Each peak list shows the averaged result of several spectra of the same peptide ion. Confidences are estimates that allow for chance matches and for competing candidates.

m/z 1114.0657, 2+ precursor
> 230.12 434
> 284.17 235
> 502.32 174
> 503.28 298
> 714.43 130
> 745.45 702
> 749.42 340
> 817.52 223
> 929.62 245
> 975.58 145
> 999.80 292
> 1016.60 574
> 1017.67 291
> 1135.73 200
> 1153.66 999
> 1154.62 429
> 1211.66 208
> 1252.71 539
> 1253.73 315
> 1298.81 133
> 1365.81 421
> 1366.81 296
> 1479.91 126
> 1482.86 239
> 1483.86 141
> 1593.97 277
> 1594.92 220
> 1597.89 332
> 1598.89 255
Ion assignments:
- y7+, 745.45
- y9+ +LA, 929.62
- y10+ +S, 1016.60
- y11+ +H, 1153.66
- y12+ +V, 1252.71
- y13+ +L, 1365.81
- y15+ +DI, 1593.97
- y19++, 999.80
- b2+ +ND, 230.12
- b7+, 749.42
- b9+ +IL, 975.58
- b11+ +VH, 1211.66
- b12+ +S, 1298.81
- b14+ +LA, 1482.86
- b15+ +N[Deamidated], 1597.89
- y11-H2O+, 1135.73
- b5-H2O+, 503.28
- y10+ M+1, 1017.67
- y11+ M+1, 1154.62
- y12+ M+1, 1253.73
- y13+ M+1, 1366.81
- b14+ M+1, 1483.86
- y15+ M+1, 1594.92
- b15+ M+1, 1598.89
Suggested sequence: NDFGSIDILVHSLAN[Deamidated]GPEVTK
Reliability: 99%
Next best: n/a
PTMs: deamidation on N15; Molecular formula: C98H155N25O34; Theoretical neutral mass: 2226.1168 Da; Stretches of unproven order: N1-D2, F3-I6, L13-A14, G16-K21

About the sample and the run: Sample origin: Zea mays. Which fragmentation method? HCD. Low-resolution MS/MS; allow 0.5 m/z on fragment masses.